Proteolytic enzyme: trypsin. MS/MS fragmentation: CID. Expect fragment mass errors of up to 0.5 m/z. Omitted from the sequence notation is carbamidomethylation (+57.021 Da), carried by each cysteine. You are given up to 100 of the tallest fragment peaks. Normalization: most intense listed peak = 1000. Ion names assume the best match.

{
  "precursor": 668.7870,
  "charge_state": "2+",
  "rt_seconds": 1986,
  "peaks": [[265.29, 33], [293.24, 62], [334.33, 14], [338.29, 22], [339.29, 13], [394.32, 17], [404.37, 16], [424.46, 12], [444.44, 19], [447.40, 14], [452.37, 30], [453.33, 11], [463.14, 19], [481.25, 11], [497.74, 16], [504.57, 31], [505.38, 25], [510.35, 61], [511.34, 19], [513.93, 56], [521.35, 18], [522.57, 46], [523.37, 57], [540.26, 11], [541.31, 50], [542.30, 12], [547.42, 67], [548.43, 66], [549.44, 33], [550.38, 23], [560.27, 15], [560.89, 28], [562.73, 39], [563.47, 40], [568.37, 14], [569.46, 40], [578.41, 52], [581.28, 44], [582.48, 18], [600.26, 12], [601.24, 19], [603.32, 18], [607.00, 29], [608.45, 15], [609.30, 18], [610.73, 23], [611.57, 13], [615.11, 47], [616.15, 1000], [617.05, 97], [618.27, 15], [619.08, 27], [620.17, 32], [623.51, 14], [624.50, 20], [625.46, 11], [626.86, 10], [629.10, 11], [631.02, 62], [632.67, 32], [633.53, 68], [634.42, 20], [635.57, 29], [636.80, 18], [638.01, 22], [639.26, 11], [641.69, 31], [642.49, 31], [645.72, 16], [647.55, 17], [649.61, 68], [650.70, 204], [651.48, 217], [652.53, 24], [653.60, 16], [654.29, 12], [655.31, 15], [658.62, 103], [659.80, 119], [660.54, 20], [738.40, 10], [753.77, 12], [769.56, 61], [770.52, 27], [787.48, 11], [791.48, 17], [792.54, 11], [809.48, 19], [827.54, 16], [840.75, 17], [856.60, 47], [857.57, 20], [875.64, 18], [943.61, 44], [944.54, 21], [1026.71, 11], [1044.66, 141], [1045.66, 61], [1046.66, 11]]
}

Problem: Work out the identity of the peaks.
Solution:
- 338.29: y_2 +RY
- 510.35: y_4 +GD
- 769.56: y_7 +TSA
- 856.60: y_8 +S
- 943.61: y_9 +S
- 1044.66: y_10 +T
- 293.24: b_2 +YE
- 563.47: y_5-H2O
- 265.29: a_2
- 651.48: b_6-H2O or y_6-NH3
- 659.80: precursor-H2O 2+
- 511.34: y_4 iso1
- 770.52: y_7 iso1
- 857.57: y_8 iso1
- 944.54: y_9 iso1
- 1045.66: y_10 iso1

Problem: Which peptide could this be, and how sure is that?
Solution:
* YETSSTSAGDRY [99%]

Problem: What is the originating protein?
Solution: Protein phosphatase 1 regulatory subunit 12A (PPP1R12A, O14974), residues 890 to 901.

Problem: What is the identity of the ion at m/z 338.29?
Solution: Ion: y_2. m/z: 338.29. Corresponds to the last 2 residues (RY), charge 1+.

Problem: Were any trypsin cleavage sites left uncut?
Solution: Cleavage was missed after R11, for a total of 1.